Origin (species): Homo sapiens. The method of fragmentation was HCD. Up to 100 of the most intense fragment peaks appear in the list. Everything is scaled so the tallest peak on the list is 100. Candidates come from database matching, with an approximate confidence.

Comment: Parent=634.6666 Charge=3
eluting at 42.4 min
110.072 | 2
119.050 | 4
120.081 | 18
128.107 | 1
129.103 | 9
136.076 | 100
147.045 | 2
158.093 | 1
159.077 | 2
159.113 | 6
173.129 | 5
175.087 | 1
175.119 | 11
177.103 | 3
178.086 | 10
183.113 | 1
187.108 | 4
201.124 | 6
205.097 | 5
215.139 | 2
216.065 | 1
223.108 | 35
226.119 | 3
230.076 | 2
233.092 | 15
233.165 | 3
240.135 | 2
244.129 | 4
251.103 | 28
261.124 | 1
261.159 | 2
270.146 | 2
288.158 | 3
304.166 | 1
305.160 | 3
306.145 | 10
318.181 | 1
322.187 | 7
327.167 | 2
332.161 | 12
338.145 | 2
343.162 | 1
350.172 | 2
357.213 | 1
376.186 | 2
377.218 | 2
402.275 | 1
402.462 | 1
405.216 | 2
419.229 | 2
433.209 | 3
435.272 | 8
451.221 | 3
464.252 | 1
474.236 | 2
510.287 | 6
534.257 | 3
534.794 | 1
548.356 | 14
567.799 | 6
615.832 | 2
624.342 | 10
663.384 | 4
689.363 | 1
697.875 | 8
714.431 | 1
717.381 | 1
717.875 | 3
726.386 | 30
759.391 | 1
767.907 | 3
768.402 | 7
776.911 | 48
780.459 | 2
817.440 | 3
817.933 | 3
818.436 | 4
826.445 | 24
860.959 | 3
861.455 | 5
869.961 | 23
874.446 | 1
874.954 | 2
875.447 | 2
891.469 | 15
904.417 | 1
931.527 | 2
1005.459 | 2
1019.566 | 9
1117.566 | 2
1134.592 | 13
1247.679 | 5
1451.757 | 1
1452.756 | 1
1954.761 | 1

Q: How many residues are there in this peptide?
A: 16 amino acid residues.

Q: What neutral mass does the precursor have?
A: M = (m/z − 1.00728) × 3 = 1900.978 Da.

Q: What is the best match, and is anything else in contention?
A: YSVTGFLDKNNDLLFR (99%)

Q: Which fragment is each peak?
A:
m/z 120.08: immonium F
m/z 136.08: immonium Y
m/z 158.09: y1-NH3
m/z 159.08: int. TG
m/z 159.11: int. SV-CO
m/z 173.13: int. VT-CO
m/z 175.12: y1
m/z 177.10: int. GF-CO
m/z 183.11: int. VT-H2O
m/z 187.11: int. SV
m/z 201.12: int. VT
m/z 205.10: int. GF
m/z 223.11: a2
m/z 230.08: int. ND
m/z 233.09: b2-H2O
m/z 233.17: int. FL-CO
m/z 244.13: int. DK
m/z 251.10: b2
m/z 261.16: int. FL
m/z 270.15: int. SVT-H2O
m/z 288.16: int. SVT
m/z 305.16: y2-NH3
m/z 306.15: int. TGF
m/z 318.18: int. GFL
m/z 322.19: y2
m/z 332.16: b3-H2O
m/z 343.16: int. NDL
m/z 350.17: b3
m/z 357.21: int. LDK
m/z 376.19: int. FLD
m/z 405.22: int. VTGF
m/z 419.23: int. TGFL
m/z 433.21: b4-H2O
m/z 435.27: y3
m/z 451.22: b4
m/z 510.29: y8²⁺
m/z 548.36: y4
m/z 567.80: y9²⁺
m/z 615.83: y10-NH3²⁺
m/z 624.34: y10²⁺
m/z 663.38: y5
m/z 689.36: y11-NH3²⁺
m/z 697.88: y11²⁺
m/z 717.38: y12-H2O²⁺
m/z 717.88: y12-NH3²⁺
m/z 726.39: y12²⁺
m/z 767.91: y13-H2O²⁺
m/z 776.91: y13²⁺
m/z 817.44: y14-H2O²⁺
m/z 817.93: y14-NH3²⁺
m/z 818.44: y14-NH3²⁺ M+1
m/z 826.45: y14²⁺
m/z 860.96: y15-H2O²⁺
m/z 861.46: y15-NH3²⁺
m/z 869.96: y15²⁺
m/z 874.45: y7-NH3
m/z 891.47: y7
m/z 1019.57: y8
m/z 1117.57: y9-NH3
m/z 1134.59: y9
m/z 1247.68: y10
m/z 1451.76: y12
m/z 1452.76: y12 M+1

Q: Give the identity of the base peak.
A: The signal at m/z 136.076 corresponds to immonium Y, namely the immonium ion of tyrosine.

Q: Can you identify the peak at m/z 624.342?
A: The ion y10²⁺ gives the peak at m/z 624.342; it corresponds to the last 10 residues (LDKNNDLLFR), charge 2+.

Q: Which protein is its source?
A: Unconventional myosin-Ic (MYO1C, O00159), residues 553 to 568.